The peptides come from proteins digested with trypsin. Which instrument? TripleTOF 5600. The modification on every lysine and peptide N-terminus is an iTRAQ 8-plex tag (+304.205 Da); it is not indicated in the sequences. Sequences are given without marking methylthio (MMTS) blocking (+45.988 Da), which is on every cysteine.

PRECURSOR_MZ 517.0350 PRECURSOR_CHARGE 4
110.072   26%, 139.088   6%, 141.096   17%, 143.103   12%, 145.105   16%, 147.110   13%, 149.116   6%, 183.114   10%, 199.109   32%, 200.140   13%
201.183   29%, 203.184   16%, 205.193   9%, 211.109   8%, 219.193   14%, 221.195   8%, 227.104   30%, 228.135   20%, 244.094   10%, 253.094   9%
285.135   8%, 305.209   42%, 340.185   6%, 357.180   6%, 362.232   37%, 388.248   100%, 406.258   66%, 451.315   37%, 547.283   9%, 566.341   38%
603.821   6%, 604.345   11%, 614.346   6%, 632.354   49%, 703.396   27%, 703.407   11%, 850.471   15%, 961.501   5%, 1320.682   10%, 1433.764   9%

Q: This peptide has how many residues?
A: 12 residues long.

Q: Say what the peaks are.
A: 110.07 Imm-H, 305.21 cleaved tag, 340.19 internal-PEL, 406.26 b1, 451.32 y1, 547.28 y6^2+, 566.34 y2, 603.82 y7^2+, 614.35 b3-18, 632.35 b3, 703.41 y3, 850.47 y4, 961.50 y5-17, 1320.68 y8, 1433.76 y9

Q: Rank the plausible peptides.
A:
  TPELNLDQFHDK 99%

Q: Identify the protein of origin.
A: Calnexin (CANX, P27824), residues 171 to 182.

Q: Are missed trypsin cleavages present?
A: The peptide contains none.